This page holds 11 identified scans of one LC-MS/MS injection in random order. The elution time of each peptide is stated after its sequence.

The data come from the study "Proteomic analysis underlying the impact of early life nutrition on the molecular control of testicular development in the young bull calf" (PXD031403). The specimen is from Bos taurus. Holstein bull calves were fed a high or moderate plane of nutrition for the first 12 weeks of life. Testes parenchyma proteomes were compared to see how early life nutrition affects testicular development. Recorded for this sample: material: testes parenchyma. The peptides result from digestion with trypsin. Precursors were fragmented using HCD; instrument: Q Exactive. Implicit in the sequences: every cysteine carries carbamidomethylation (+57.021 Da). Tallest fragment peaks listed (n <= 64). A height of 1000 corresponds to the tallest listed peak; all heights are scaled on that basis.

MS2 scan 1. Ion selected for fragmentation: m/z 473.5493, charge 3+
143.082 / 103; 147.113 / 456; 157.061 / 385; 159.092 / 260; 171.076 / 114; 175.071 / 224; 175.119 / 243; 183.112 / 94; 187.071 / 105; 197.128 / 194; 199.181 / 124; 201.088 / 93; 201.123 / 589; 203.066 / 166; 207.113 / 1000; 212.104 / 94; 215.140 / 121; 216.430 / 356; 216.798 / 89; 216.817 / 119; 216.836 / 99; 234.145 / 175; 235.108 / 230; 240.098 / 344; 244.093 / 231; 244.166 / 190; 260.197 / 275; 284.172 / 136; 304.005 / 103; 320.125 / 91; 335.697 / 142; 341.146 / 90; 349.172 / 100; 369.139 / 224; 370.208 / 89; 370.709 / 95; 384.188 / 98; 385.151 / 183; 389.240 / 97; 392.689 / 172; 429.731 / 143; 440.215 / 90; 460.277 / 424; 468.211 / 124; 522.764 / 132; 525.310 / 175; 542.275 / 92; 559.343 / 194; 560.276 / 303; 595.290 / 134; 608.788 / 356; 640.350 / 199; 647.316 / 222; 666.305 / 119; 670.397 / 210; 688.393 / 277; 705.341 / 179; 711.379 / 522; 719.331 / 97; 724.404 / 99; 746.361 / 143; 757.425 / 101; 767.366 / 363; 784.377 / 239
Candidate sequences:
#1 SDGDFLHNTNGNK [99%]
Peaks accounted for: 147.113 y1, 647.316 y6, 784.377 y7, 392.689 y7^2, 522.764 y9^2, 608.788 y11^2, 666.305 y12^2, 203.066 b2, 175.071 a2
Elution time: 27.2 minutes

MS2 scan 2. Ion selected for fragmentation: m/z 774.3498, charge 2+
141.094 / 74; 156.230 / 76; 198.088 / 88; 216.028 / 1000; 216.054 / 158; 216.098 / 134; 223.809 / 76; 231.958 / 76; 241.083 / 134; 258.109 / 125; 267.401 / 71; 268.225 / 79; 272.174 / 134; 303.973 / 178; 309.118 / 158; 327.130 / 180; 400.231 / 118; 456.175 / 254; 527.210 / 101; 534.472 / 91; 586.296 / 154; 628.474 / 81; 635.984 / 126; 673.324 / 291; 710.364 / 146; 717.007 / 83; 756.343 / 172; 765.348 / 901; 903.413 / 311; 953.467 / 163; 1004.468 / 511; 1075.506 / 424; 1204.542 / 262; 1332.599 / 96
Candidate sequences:
#1 QSQEATETSGEQPR [99%]
Peaks accounted for: 272.174 y2, 400.231 y3, 586.296 y5, 673.324 y6, 903.413 y8, 1004.468 y9, 1075.506 y10, 1204.542 y11, 1332.599 y12, 216.098 b2, 198.088 b2-H2O, 327.130 b3-NH3, 456.175 b4-NH3, 527.210 b5-NH3, 765.348 precursor-H2O^2, 258.109 internal QE
Elution time: 16.0 minutes

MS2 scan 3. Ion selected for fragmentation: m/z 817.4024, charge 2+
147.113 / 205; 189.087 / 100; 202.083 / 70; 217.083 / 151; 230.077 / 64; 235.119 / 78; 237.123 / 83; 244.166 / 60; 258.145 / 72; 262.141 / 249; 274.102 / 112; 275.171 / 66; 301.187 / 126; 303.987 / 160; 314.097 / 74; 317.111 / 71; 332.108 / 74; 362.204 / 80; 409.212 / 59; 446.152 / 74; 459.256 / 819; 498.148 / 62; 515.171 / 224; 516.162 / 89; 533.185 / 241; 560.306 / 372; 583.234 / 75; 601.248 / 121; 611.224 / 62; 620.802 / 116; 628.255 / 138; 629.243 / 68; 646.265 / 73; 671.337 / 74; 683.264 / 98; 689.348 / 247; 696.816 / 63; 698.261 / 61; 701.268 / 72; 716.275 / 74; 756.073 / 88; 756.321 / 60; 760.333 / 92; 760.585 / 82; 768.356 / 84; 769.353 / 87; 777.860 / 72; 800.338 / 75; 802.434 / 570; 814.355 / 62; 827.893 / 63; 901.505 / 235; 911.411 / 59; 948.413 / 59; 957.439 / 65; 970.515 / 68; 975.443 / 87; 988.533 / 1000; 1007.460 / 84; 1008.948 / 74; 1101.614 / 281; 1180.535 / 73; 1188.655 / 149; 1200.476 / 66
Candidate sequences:
#1 DTDNSISVLETPSQK [99%]
Peaks accounted for: 147.113 y1, 275.171 y2, 362.204 y3, 459.256 y4, 560.306 y5, 689.348 y6, 802.434 y7, 901.505 y8, 988.533 y9, 1101.614 y10, 1188.655 y11, 217.083 b2, 332.108 b3, 446.152 b4, 533.185 b5, 646.265 b6, 258.145 y2-NH3, 671.337 y6-H2O, 970.515 y9-H2O, 314.097 b3-H2O, 515.171 b5-H2O, 516.162 b5-NH3, 628.255 b6-H2O, 629.243 b6-NH3, 716.275 b7-NH3, 814.355 b8-H2O, 189.087 a2, 202.083 internal NS, 230.077 internal DN, 317.111 internal DNS
Elution time: 53.3 minutes

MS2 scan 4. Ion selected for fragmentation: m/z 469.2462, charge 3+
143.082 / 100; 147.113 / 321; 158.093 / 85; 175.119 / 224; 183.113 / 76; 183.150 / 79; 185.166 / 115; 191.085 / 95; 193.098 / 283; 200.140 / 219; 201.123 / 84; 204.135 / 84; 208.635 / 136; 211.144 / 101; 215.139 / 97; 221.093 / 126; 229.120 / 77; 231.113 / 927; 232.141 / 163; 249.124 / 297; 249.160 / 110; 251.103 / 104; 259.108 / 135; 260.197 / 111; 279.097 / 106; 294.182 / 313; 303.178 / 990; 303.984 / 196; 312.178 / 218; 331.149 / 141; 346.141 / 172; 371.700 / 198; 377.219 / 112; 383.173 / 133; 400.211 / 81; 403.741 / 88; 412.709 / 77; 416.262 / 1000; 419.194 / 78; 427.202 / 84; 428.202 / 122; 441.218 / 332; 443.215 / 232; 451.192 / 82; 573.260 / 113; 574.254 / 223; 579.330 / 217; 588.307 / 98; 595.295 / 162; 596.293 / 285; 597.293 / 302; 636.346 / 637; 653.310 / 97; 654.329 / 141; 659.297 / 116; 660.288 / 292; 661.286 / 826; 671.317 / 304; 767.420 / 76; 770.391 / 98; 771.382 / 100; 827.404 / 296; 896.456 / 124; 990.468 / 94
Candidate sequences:
#1 FEHSLGVGYLAGR [99%]
Peaks accounted for: 175.119 y1, 232.141 y2, 303.178 y3, 416.262 y4, 208.635 y4^2, 579.330 y5, 636.346 y6, 671.317 b6, 770.391 b7, 827.404 b8, 990.468 b9, 158.093 y1-NH3, 259.108 b2-H2O, 653.310 b6-H2O, 249.124 a2
Elution time: 58.4 minutes

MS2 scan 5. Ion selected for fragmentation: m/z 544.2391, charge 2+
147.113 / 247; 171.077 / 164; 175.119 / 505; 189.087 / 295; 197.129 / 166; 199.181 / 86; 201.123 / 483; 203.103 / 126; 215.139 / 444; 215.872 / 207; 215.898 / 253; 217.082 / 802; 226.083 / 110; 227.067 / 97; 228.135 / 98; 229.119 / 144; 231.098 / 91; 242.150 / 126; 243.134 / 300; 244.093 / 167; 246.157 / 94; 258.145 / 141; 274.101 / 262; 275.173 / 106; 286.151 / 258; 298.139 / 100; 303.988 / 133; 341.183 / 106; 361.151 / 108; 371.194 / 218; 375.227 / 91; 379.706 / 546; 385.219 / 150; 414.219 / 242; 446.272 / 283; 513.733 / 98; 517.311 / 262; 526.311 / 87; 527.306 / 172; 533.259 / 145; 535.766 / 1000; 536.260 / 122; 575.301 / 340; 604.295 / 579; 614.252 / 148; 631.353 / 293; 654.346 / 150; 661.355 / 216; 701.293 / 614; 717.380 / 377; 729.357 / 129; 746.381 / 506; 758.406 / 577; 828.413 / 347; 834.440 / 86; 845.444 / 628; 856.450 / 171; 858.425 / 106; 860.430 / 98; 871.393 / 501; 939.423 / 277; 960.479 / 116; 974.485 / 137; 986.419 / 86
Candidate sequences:
#1 TDGLSSCGYK [99%]
Peaks accounted for: 147.113 y1, 614.252 y5, 701.293 y6, 871.393 y8, 986.419 y9, 217.082 b2, 274.101 b3, 189.087 a2
Elution time: 25.0 minutes

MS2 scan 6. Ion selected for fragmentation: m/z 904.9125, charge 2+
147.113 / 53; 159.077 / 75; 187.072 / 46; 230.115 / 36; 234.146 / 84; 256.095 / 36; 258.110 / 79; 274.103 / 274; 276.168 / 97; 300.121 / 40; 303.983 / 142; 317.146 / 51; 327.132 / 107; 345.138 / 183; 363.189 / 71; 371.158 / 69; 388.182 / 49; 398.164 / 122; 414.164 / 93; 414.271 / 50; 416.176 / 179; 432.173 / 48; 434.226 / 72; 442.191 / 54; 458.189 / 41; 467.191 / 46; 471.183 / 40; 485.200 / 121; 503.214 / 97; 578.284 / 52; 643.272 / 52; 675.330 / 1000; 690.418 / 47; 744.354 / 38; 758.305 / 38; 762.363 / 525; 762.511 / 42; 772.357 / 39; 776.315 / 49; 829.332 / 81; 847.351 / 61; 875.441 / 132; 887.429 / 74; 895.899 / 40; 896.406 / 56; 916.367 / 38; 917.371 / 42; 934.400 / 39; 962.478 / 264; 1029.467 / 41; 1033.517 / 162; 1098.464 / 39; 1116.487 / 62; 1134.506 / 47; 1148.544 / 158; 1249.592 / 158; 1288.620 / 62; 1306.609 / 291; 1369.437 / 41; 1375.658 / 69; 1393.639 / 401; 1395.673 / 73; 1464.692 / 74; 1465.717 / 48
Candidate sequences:
#1 SADAASGTDASLSPGSAESK [99%]
Peaks accounted for: 147.113 y1, 234.146 y2, 363.189 y3, 434.226 y4, 578.284 y6, 675.330 y7, 762.363 y8, 875.441 y9, 962.478 y10, 1033.517 y11, 1148.544 y12, 1249.592 y13, 1306.609 y14, 1393.639 y15, 1464.692 y16, 159.077 b2, 274.103 b3, 345.138 b4, 416.176 b5, 503.214 b6, 776.315 b9, 847.351 b10, 1134.506 b13, 744.354 y8-H2O, 1288.620 y14-H2O, 1375.658 y15-H2O, 256.095 b3-H2O, 327.132 b4-H2O, 398.164 b5-H2O, 485.200 b6-H2O, 643.272 b8-H2O, 758.305 b9-H2O, 829.332 b10-H2O, 916.367 b11-H2O, 1029.467 b12-H2O, 1116.487 b13-H2O, 317.146 a4, 388.182 a5, 895.899 precursor-H2O^2, 896.406 precursor-NH3^2, 187.072 internal AD, 230.115 internal AAS, 258.110 internal ADA, 442.191 internal PGSAE, 917.371 b11-H2O 13C
Elution time: 28.6 minutes

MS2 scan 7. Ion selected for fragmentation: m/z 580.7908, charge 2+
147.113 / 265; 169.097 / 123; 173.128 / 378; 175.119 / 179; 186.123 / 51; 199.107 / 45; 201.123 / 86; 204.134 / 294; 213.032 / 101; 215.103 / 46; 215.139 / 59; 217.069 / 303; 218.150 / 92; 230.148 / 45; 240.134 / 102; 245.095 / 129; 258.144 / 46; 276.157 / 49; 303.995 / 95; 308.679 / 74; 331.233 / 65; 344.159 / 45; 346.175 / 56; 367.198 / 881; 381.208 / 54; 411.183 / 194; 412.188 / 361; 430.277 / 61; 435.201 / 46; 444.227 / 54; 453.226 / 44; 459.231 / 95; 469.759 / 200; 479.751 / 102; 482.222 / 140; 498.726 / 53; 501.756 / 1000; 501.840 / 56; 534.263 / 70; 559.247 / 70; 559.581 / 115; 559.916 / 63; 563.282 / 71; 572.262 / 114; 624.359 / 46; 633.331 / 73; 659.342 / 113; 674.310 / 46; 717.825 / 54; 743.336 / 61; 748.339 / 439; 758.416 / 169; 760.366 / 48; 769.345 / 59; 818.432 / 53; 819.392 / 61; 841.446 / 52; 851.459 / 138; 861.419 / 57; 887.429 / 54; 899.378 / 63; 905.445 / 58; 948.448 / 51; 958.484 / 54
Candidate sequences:
#1 SAPM(ox)VNDGVVR [99%]
Peaks accounted for: 175.119 y1, 430.277 y4, 659.342 y6, 758.416 y7, 905.445 y8, 453.226 y8^2, 501.756 y9^2, 841.446 y8-CH4SO, 887.429 y8-H2O, 444.227 y8-H2O^2, 469.759 y9-CH4SO^2
Elution time: 30.2 minutes

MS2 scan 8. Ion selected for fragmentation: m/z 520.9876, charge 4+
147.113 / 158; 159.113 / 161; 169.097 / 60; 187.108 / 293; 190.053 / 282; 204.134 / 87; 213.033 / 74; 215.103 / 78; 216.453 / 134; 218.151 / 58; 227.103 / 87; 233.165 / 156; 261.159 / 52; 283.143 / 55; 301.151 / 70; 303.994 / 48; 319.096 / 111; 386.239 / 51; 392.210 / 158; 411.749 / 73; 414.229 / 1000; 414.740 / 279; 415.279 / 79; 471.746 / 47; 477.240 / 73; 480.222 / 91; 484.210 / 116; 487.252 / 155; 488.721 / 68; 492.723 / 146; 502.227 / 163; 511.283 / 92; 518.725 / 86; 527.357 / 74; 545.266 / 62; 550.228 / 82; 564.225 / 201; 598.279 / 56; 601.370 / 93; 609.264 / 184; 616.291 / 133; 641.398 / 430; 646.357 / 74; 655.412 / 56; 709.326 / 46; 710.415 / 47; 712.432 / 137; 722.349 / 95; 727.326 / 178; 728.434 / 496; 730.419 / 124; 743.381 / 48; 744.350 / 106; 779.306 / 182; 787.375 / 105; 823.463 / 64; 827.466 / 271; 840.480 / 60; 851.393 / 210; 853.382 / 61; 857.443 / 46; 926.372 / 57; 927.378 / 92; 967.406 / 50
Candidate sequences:
#1 KHDEDIDNCPLQEGPEGK [99%]
Peaks accounted for: 147.113 y1, 204.134 y2, 487.252 y5, 616.291 y6, 744.350 y7, 857.443 y8, 853.382 b7, 967.406 b8, 484.210 b8^2, 564.225 b9^2, 187.108 y2-NH3, 598.279 y6-H2O, 727.326 y7-NH3
Elution time: 31.0 minutes

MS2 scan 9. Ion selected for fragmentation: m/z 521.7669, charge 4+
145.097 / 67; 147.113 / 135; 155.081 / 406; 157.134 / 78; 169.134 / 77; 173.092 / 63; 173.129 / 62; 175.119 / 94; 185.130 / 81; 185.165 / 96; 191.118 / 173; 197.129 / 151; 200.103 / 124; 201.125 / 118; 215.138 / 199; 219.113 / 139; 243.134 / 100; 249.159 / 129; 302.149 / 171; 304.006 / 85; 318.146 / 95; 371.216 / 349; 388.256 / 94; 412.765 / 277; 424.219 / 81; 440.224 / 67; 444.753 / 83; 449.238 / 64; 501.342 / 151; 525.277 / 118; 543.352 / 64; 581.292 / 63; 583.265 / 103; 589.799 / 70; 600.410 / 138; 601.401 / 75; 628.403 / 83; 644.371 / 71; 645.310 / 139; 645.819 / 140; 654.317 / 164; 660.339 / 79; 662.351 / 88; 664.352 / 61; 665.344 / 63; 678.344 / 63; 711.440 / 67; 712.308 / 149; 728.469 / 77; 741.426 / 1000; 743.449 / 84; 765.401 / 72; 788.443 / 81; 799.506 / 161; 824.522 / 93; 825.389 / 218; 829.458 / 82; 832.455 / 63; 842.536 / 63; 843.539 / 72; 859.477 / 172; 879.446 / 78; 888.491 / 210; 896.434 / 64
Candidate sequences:
#1 ATYIQTVEEGINTHTHAAK [99%]
Peaks accounted for: 147.113 y1, 145.097 y3^2, 664.352 y6, 765.401 y7, 879.446 y8, 440.224 y8^2, 525.277 y10^2, 589.799 y11^2, 654.317 y12^2, 173.092 b2, 449.238 b4, 678.344 b6, 201.125 y2-NH3, 581.292 y11-NH3^2, 645.310 y12-H2O^2, 155.081 b2-H2O, 318.146 b3-H2O, 660.339 b6-H2O
Likely co-fragmented peptide: GPFPQELVR/2 at m/z 521.79, with 175.119 y1, 302.149 b3, 644.371 y5, 741.426 y6, 888.491 y7
Elution time: 62.0 minutes

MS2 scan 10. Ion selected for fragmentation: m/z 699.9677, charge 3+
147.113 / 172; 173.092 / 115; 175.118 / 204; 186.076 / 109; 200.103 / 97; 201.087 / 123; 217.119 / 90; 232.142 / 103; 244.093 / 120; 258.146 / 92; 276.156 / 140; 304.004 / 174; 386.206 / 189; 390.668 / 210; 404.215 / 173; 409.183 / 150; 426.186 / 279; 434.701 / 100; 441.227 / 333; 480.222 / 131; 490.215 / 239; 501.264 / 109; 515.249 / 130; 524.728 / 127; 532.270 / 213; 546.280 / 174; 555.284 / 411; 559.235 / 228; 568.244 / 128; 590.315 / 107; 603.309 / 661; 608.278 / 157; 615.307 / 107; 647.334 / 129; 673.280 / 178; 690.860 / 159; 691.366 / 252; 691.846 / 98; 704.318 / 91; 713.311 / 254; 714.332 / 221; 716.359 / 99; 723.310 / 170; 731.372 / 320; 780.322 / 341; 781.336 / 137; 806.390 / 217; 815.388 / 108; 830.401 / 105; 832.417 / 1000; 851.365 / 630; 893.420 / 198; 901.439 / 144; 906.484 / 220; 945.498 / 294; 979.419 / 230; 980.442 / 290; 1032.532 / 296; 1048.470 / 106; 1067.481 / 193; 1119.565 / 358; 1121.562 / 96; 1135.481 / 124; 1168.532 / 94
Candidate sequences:
#1 AEQTNEPCTSSSSESDLQK [99%]
Peaks accounted for: 147.113 y1, 590.315 y5, 806.390 y7, 893.420 y8, 1067.481 y10, 1168.532 y11, 713.311 y13^2, 201.087 b2, 673.280 b6, 258.146 y2-NH3, 173.092 a2
Likely co-fragmented peptide: AAHEAQDGAQSSLTQAQQEK/3 at m/z 700.00, with 276.156 y2, 404.215 y3, 409.183 b4, 480.222 b5, 532.270 y4, 603.309 y5, 608.278 b6, 723.310 b7, 731.372 y6, 780.322 b8, 832.417 y7, 851.365 b9, 945.498 y8, 979.419 b10, 1032.532 y9, 1119.565 y10
Elution time: 23.2 minutes

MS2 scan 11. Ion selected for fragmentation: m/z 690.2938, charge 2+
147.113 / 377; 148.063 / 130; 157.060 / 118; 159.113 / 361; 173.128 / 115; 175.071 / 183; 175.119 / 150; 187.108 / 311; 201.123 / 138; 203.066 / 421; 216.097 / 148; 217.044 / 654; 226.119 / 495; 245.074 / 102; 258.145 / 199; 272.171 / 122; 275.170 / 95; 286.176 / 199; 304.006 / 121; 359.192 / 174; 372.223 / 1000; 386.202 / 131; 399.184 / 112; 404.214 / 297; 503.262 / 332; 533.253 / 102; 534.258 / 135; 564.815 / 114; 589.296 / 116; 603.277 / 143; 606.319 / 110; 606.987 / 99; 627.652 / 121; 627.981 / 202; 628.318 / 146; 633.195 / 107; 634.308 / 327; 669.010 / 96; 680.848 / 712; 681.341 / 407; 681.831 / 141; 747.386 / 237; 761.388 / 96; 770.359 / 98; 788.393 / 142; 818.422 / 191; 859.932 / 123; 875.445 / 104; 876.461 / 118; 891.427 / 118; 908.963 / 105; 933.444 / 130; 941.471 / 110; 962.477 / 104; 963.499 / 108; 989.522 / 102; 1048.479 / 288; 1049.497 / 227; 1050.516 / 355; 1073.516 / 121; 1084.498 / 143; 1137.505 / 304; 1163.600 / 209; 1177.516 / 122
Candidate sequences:
#1 SDEDDALMMPQK [99%]
Peaks accounted for: 147.113 y1, 275.170 y2, 372.223 y3, 503.262 y4, 634.308 y5, 747.386 y6, 818.422 y7, 933.444 y8, 1048.479 y9, 1177.516 y10, 203.066 b2, 633.195 b6, 258.145 y2-NH3, 175.071 a2
Elution time: 47.0 minutes